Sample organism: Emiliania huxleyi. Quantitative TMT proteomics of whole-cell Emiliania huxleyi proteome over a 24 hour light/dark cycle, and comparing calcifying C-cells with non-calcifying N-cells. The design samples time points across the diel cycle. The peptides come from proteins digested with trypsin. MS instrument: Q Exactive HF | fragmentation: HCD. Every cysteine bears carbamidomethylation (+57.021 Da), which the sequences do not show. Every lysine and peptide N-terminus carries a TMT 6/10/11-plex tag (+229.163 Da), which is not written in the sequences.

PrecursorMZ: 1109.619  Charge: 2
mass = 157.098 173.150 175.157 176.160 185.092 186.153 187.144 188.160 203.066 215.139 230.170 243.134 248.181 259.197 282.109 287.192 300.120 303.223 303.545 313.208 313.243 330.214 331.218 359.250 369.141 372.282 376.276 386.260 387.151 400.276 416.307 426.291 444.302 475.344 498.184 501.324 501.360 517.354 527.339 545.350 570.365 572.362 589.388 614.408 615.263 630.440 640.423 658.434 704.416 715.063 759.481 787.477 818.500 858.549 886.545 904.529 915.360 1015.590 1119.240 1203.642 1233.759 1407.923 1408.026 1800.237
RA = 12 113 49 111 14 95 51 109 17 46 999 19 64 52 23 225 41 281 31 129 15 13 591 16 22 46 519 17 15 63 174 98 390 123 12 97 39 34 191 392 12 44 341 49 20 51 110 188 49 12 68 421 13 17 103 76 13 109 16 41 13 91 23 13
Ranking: {"TITLEVEPSDSIDNVK": "secure"}
Formula: C91[13C]8H166N20[15N]2O34; Calculated monoisotopic mass: 2217.2146 Da; Intensity explained: 78%; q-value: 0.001; Precursor neutral mass: 2217.223 Da
Fragment ions:
int. PS-CO	157.098
int. PS	185.092
int. IT-CO	187.144
int. SD	203.066
int. IT	215.139
intact tag	230.170
int. LE	243.134
int. PSD-H2O	282.109
int. PSD	300.120
a1	303.223
b1	331.218
y1-NH3	359.250
y1	376.276
int. PSDS	387.151
a2	416.307
b2-H2O	426.291
b2	444.302
y2	475.344
a3	517.354
b3-H2O	527.339
b3	545.350
y3-NH3	572.362
y3	589.388
int. PSDSID	615.263
a4	630.440
b4-H2O	640.423
b4	658.434
y4	704.416
a5	759.481
b5	787.477
a6	858.549
b6	886.545
y6	904.529
b7	1015.590
y9	1203.642